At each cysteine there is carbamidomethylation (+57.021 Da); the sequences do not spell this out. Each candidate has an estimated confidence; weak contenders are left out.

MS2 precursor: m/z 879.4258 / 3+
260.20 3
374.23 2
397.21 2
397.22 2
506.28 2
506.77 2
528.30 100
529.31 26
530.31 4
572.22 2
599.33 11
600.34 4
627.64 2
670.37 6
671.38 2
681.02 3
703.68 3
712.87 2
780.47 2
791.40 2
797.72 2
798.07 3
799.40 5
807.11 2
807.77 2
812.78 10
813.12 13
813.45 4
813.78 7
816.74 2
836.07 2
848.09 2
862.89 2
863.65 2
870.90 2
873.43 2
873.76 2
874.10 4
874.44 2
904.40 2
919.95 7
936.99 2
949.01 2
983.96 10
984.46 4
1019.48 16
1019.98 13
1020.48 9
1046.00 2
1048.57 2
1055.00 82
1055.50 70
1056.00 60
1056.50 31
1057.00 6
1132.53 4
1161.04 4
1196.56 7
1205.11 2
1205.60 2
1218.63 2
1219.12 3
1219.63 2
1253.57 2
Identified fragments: y5 at 374.23 | y7 at 528.30 | y7 isotope at 529.31 | y8 at 599.33 | y8 isotope at 600.34 | y9 at 670.37 | y9 isotope at 671.38 | b13^2+ at 712.87 | y10 at 799.40 | y18^2+ at 813.12 | b17^2+ at 983.96 | b18^2+ at 1019.48 | b19^2+ at 1055.00 | y12 at 1056.50
Top candidate: SQERWPVQAAAEAREQEAAPGGAGGL
Estimated confidence: strong
Mods: none
Elemental formula: C111H174N36O39
Precursor mass error: -6.9 ppm
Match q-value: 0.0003
Species: Homo sapiens
Measured neutral mass: 2635.256 Da

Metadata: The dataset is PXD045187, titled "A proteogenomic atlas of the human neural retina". Sampled organism(s): Homo sapiens. Sample details: material: neural retina; clinical group: healthy (no visual impairment). Cleavage enzyme: chymotrypsin. Mass spectrometer used: timsTOF Pro 2. Fragment masses are of low resolution, good to about 0.5 m/z.